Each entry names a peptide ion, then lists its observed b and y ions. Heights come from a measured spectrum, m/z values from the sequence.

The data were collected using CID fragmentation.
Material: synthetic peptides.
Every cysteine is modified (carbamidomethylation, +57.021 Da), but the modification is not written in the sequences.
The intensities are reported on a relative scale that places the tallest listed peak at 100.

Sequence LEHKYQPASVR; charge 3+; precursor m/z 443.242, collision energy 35
(543.296, 100) <y9++>
(529.309, 61) <y5+>
(265.158, 21) <y5++>
(400.208, 19) <b6++>
(243.134, 17) <b2+>
(474.767, 17) <y8++>
(607.817, 16) <y10++>
(361.219, 14) <y3+>
(432.257, 14) <y4+>
(820.431, 9) <y7+>
(799.410, 6) <b6+>
(380.193, 4) <b3+>
(657.368, 2) <y6+>
(671.351, 2) <b5+>
(175.119, 2) <y1+>
(508.288, 2) <b4+>
(577.304, 1) <b10++>
(336.179, 1) <b5++>
(274.187, 1) <y2+>
(948.526, 1) <y8+>
(527.769, 1) <b9++>
(181.113, 1) <y3++>
(448.735, 1) <b7++>
(329.188, 1) <y6++>
(254.648, 1) <b4++>
(967.500, 1) <b8+>
(190.600, 1) <b3++>
(1054.532, 1) <b9+>
(896.462, 1) <b7+>

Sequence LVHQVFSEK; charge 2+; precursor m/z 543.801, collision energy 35
(437.725, 100) <y7++>
(737.383, 14) <y6+>
(874.442, 12) <y7+>
(609.324, 7) <y5+>
(350.219, 6) <b3+>
(487.259, 6) <y8++>
(510.256, 5) <y4+>
(363.187, 4) <y3+>
(577.346, 3) <b5+>
(478.277, 3) <b4+>
(724.414, 3) <b6+>
(940.489, 2) <b8+>
(213.160, 1) <b2+>
(406.227, 1) <b7++>
(811.446, 1) <b7+>
(276.155, 1) <y2+>
(470.748, 1) <b8++>
(973.510, 1) <y8+>
(369.195, 1) <y6++>
(305.166, 1) <y5++>
(255.632, 1) <y4++>
(289.176, 1) <b5++>

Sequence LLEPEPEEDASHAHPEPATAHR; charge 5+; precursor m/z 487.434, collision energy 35
(543.776, 100) <y10++>
(227.175, 82) <b2+>
(542.585, 70) <y15+++>
(617.951, 64) <y17+++>
(356.218, 52) <b3+>
(582.313, 40) <b5+>
(326.680, 38) <y6++>
(499.571, 35) <y14+++>
(693.316, 20) <y19+++>
(439.728, 20) <y8++>
(461.229, 18) <y13+++>
(585.600, 17) <y16+++>
(437.550, 13) <y12+++>
(612.305, 13) <y11++>
(655.821, 11) <y12++>
(652.353, 11) <y6+>
(453.271, 9) <b4+>
(778.355, 8) <b14++>
(293.487, 7) <y8+++>
(391.201, 7) <y7++>
(808.409, 6) <b7+>
(408.539, 5) <y11+++>
(555.300, 4) <y5+>
(383.215, 4) <y3+>
(660.965, 4) <y18+++>
(339.174, 3) <y9+++>
(312.178, 3) <y2+>
(175.119, 2) <y1+>
(691.340, 2) <y13++>
(679.366, 2) <b6+>
(362.853, 2) <y10+++>
(748.853, 1) <y14++>
(192.111, 1) <y3++>
(242.635, 1) <y4++>
(684.317, 1) <b19+++>
(878.448, 1) <y8+>
(594.604, 1) <b16+++>
(551.590, 1) <b15+++>
(261.137, 1) <y7+++>
(736.330, 1) <y20+++>
(1052.478, 1) <b9+>
(937.451, 1) <b8+>
(939.929, 1) <b17++>
(218.122, 1) <y6+++>
(975.447, 1) <b18++>
(1086.544, 1) <y10+>
(626.955, 1) <b17+++>
(926.422, 1) <y17++>
(781.395, 1) <y7+>
(484.263, 1) <y4+>
(891.402, 1) <b16++>

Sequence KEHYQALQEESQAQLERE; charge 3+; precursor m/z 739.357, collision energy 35
(835.892, 100) <b14++>
(771.863, 97) <b13++>
(956.955, 90) <b16++>
(892.434, 81) <b15++>
(628.799, 74) <b10++>
(674.347, 74) <y5+>
(546.288, 62) <y4+>
(730.355, 56) <y12++>
(960.474, 45) <y8+>
(745.384, 44) <y6+>
(433.204, 39) <y3+>
(499.756, 34) <b8++>
(870.447, 30) <b7+>
(564.278, 29) <b9++>
(672.315, 29) <b11++>
(304.162, 25) <y2+>
(873.442, 23) <y7+>
(1089.517, 19) <y9+>
(686.326, 16) <b5+>
(757.363, 15) <b6+>
(1218.560, 14) <y10+>
(1035.006, 13) <b17++>
(998.505, 12) <b8+>
(435.727, 11) <b7++>
(1256.591, 9) <b10+>
(979.964, 9) <y16++>
(558.267, 9) <b4+>
(911.434, 8) <y15++>
(395.204, 7) <b3+>
(673.813, 7) <y11++>
(829.903, 7) <y14++>
(1127.548, 6) <b9+>
(258.145, 5) <b2+>
(609.784, 5) <y10++>
(1044.485, 5) <y17++>
(545.262, 4) <y9++>
(1346.618, 4) <y11+>
(480.741, 3) <y8++>
(379.185, 3) <b6++>
(1343.623, 3) <b11+>
(373.196, 2) <y6++>
(1471.681, 1) <b12+>
(1542.718, 1) <b13+>
(217.106, 1) <y3++>
(437.225, 1) <y7++>
(1459.702, 1) <y12+>
(279.637, 1) <b4++>

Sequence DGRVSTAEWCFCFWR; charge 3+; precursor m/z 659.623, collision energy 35
(581.242, 100) <y7++>
(581.751, 100) <b10++>
(816.385, 59) <b8+>
(815.366, 55) <y5+>
(668.297, 31) <y4+>
(975.396, 28) <y6+>
(901.874, 27) <b14++>
(735.300, 26) <b12++>
(808.835, 25) <b13++>
(501.736, 23) <b9++>
(508.267, 21) <y3+>
(488.202, 20) <y6++>
(645.763, 19) <y8++>
(361.198, 15) <y2+>
(408.187, 14) <y5++>
(408.696, 14) <b8++>
(687.342, 11) <b7+>
(1002.464, 9) <b9+>
(1162.495, 8) <b10+>
(616.305, 7) <b6+>
(1161.476, 6) <y7+>
(731.805, 5) <y10++>
(902.906, 4) <y13++>
(344.175, 4) <b7++>
(775.321, 4) <y11++>
(681.281, 3) <y9++>
(515.257, 2) <b5+>
(1309.563, 2) <b11+>
(428.225, 2) <b4+>
(329.157, 1) <b3+>
(214.616, 1) <b4++>
(258.132, 1) <b5++>
(1469.594, 1) <b12+>

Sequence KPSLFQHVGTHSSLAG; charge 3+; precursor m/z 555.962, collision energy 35
(547.273, 100) <y11++>
(769.392, 60) <y15++>
(760.404, 50) <b14++>
(469.266, 37) <b8++>
(703.862, 34) <b13++>
(729.353, 24) <y8+>
(419.732, 17) <b7++>
(795.923, 12) <b15++>
(483.244, 11) <y10++>
(616.830, 10) <b11++>
(838.457, 9) <b7+>
(701.398, 8) <b6+>
(828.421, 7) <y9+>
(937.525, 7) <b8+>
(660.346, 6) <b12++>
(677.349, 5) <y13++>
(965.480, 5) <y10+>
(720.865, 4) <y14++>
(620.807, 4) <y12++>
(573.340, 4) <b5+>
(351.203, 4) <b6++>
(426.271, 4) <b4+>
(226.155, 3) <b2+>
(434.225, 3) <y5+>
(571.283, 3) <y6+>
(260.160, 2) <y3+>
(286.145, 2) <y6++>
(672.331, 1) <y7+>
(347.193, 1) <y4+>
(313.187, 1) <b3+>
(287.173, 1) <b5++>
(157.097, 1) <b3++>
(365.180, 1) <y8++>

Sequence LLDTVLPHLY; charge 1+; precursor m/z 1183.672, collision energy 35
(1002.598, 100) <b9+>
(529.277, 78) <y4+>
(889.514, 31) <b8+>
(642.361, 16) <y5+>
(842.477, 15) <y7+>
(432.224, 8) <y3+>
(957.504, 5) <y8+>
(655.403, 5) <b6+>
(542.318, 4) <b5+>
(741.429, 3) <y6+>
(752.455, 1) <b7+>
(1070.588, 1) <y9+>
(443.250, 1) <b4+>
(342.202, 1) <b3+>